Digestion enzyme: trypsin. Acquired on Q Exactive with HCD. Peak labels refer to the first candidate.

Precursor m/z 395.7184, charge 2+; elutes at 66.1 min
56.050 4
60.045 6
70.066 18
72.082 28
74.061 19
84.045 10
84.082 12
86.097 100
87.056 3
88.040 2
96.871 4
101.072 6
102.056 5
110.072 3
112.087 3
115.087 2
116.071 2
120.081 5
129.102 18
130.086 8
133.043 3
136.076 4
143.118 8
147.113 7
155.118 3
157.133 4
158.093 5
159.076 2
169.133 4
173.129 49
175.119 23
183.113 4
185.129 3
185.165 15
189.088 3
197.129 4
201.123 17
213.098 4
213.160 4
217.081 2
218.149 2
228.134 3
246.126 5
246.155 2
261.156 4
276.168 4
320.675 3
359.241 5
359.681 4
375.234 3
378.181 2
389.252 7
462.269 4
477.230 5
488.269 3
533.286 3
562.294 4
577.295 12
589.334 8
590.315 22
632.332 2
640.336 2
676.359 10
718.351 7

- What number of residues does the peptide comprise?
  The peptide has 8 residues.

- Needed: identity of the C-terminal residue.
  Lysine, i.e. K.

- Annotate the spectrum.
  86.097,L/I immonium
173.129,a2
590.315,y6
129.102,y1-H2O
201.123,b2
84.082,K-NH3 immonium
130.086,y1-NH3
147.113,y1
60.045,a1
477.230,y5
261.156,y3
183.113,b2-H2O
189.088,int. SQ[Deamidated]-CO
217.081,int. SQ[Deamidated]

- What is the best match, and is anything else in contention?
  - SILSQ[Deamidated]GGK [very likely, 95%]

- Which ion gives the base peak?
  The ion L/I immonium accounts for m/z 86.097: the immonium ion of leucine or isoleucine.

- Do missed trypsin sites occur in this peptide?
  There are none.